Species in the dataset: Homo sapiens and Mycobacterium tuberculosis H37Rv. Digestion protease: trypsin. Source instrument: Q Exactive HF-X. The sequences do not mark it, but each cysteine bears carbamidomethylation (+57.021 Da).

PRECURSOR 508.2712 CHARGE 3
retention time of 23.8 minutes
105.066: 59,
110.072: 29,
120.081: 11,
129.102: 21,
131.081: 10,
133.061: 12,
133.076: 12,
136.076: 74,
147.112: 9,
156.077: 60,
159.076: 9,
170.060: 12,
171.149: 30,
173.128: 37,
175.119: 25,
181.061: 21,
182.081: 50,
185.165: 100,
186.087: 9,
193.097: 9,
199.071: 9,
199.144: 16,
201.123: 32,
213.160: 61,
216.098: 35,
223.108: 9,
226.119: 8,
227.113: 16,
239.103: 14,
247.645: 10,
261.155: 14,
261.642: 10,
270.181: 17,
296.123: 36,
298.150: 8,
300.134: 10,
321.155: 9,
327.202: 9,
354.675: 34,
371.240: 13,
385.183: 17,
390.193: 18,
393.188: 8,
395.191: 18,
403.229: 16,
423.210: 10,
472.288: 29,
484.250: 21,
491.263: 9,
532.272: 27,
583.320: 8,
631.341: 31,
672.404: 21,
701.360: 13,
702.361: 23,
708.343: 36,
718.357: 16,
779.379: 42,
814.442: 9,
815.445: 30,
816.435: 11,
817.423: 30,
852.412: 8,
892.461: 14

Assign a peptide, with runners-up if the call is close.
- RHEVADAIVEAANK (confidence 99%)

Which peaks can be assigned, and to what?
y1 = 147.112, y2 = 261.155, y2(2+) = 131.081, y4 = 403.229, y5 = 532.272, y6 = 631.341, b3 = 423.210, b4(2+) = 261.642, b6 = 708.343, b6(2+) = 354.675, b7 = 779.379, b7(2+) = 390.193, b8 = 892.461, y1-H2O = 129.102, imm(H) = 110.072

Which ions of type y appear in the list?
y1, y2, y4, y5 and y6.

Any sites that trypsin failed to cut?
It contains 1, located after R1.

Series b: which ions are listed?
b3, b4, b6, b7 and b8.